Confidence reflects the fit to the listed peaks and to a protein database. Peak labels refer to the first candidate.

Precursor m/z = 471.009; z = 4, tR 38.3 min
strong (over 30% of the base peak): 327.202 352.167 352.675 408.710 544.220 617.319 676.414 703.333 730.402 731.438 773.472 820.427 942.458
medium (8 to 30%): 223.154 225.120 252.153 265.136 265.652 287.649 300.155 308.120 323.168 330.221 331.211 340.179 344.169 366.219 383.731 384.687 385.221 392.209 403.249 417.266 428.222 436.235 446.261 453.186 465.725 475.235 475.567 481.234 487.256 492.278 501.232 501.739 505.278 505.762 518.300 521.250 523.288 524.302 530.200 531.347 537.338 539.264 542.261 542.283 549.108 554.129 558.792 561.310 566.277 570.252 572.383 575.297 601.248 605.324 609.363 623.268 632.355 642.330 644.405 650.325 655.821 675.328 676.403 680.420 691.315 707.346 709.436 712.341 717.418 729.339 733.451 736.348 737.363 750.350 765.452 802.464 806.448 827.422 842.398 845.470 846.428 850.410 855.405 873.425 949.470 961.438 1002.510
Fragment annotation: 223.15 (a2); 287.65 (b4++); 352.17 (b5++); 383.73 (y7++); 408.71 (b6++); 428.22 (b7-H2O++); 475.24 (b12+++); 475.57 (b12+++ 13C); 501.74 (b8++); 524.30 (y10-H2O++); 572.38 (y5); 703.33 (b5); 709.44 (y6); 712.34 (b12++); 873.43 (b7)
Putative IDs:
* HLWHEIGEIGHNVLVK (confidence 99%)
Mods: none; Molecular formula: C87H133N25O22; Theoretical neutral mass: 1880.0057 Da; Share of listed intensity explained: 18%; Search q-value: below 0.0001; Species: Caulobacter vibrioides

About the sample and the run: Material from Caulobacter vibrioides NA1000 was analysed. The sample: strain: NA1000; material: whole cells. Protease for the digest: trypsin. For these measurements the instrument was timsTOF Pro.